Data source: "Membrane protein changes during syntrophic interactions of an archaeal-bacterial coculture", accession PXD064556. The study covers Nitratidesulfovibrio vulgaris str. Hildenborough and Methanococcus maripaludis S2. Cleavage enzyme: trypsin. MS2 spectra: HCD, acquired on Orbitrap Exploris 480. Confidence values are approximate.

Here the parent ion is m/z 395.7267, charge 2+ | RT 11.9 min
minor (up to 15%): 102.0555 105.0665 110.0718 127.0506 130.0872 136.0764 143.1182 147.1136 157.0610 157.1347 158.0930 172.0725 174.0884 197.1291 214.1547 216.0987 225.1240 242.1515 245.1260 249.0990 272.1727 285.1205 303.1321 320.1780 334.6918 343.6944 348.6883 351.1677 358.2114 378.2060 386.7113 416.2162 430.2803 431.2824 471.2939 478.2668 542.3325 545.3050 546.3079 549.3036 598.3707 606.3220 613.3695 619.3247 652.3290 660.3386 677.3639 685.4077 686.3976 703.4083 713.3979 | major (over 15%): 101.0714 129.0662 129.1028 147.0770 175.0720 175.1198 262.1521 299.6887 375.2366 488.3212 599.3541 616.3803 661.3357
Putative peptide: SSQLLSR
Confidence: 99%
Formula: C32H59N11O12; Bond coverage: 6 of 6; Species: Nitratidesulfovibrio vulgaris; Observed mass: 789.439 Da; Order not shown by the fragments: none
Assigned peaks: 175.1198 is y1, 262.1521 is y2, 375.2366 is y3, 488.3212 is y4, 616.3803 is y5, 703.4083 is y6, 175.0720 is b2, 303.1321 is b3, 416.2162 is b4, 158.0930 is y1-NH3, 245.1260 is y2-NH3, 358.2114 is y3-NH3, 471.2939 is y4-NH3, 598.3707 is y5-H2O, 599.3541 is y5-NH3, 299.6887 is y5-H2O^2, 685.4077 is y6-H2O, 343.6944 is y6-NH3^2, 157.0610 is b2-H2O, 285.1205 is b3-H2O, 147.0770 is a2, 214.1547 is internal QL-CO, 216.0987 is internal SQ, 242.1515 is internal QL, 101.0714 is imm. Q